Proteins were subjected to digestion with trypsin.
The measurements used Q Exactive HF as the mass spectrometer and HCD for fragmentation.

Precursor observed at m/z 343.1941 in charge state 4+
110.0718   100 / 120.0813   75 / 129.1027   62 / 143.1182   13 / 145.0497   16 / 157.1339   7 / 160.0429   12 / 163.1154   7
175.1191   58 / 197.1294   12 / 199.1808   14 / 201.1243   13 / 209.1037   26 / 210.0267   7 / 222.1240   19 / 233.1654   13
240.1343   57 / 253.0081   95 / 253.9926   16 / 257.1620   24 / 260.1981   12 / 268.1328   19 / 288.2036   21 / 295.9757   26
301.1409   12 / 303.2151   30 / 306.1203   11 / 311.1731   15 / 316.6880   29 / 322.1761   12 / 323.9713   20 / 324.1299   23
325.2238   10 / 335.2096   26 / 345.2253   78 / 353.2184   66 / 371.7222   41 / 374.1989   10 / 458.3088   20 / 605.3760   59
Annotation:
* 175.12 = y1 +R
* 288.20 = y2 +I
* 345.23 = y3 +G
* 458.31 = y4 +I
* 605.38 = y5 +F
* 371.72 = y6^2 +H
* 240.13 = b2-18
* 353.22 = b3-18
* 209.10 = internal AH
* 324.13 = internal DAH
* 110.07 = imm H
* 120.08 = imm F
Ranked matches:
* EKIADAHFIGIR - 99%
PTMs: none
Formula: C62H100N18O17
Precursor error: -3.0 ppm
Precursor neutral mass: 1368.747 Da